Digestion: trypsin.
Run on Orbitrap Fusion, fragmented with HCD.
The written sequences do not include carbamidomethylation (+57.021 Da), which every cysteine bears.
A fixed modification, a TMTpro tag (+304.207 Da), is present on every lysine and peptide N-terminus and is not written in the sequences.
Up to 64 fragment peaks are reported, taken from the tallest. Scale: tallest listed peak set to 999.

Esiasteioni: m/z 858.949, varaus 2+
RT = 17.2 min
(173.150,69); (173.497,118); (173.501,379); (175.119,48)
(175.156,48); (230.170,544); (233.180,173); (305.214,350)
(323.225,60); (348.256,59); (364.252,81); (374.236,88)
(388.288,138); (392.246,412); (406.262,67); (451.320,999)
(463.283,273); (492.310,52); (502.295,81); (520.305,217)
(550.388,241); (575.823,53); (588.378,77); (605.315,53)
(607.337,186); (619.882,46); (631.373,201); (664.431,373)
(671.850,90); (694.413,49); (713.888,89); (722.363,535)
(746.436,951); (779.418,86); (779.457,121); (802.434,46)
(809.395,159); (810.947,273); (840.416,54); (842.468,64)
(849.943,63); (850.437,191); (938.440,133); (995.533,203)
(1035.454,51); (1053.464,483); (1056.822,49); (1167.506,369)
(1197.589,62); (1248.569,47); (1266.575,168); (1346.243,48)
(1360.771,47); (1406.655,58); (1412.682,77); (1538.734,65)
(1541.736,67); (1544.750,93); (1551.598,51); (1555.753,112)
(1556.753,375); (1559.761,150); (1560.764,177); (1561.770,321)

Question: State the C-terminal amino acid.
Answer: Lysine (K)

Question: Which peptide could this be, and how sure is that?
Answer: SQSDSEDNVK (confident, 99%)

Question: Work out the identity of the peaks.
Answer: y1 at 451.32 | b4 at 722.36 | b7 at 1053.46 | b1 at 392.25 | y3 at 664.43 | b8 at 1167.51 | cleaved tag at 305.21 | y2 at 550.39 | b2 at 520.31 | y6 at 995.53 | p-NH3^2 at 850.44 | b3 at 607.34 | b9 at 1266.58 | b5 at 809.40 | b6 at 938.44 | y4 at 779.46 | b2-H2O at 502.30 | a1 at 364.25 | p-H2O^2 at 849.94 | y8 at 1197.59 | a2 at 492.31 | b7-H2O at 1035.45 | b9-H2O at 1248.57

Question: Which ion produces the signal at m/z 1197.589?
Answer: Ion: y8. m/z: 1197.589. Corresponds to the last 8 residues (SDSEDNVK), charge 1+.

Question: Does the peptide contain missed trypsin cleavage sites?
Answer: Zero.

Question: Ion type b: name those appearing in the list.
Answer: b1, b2, b3, b4, b5, b6, b7, b8 and b9.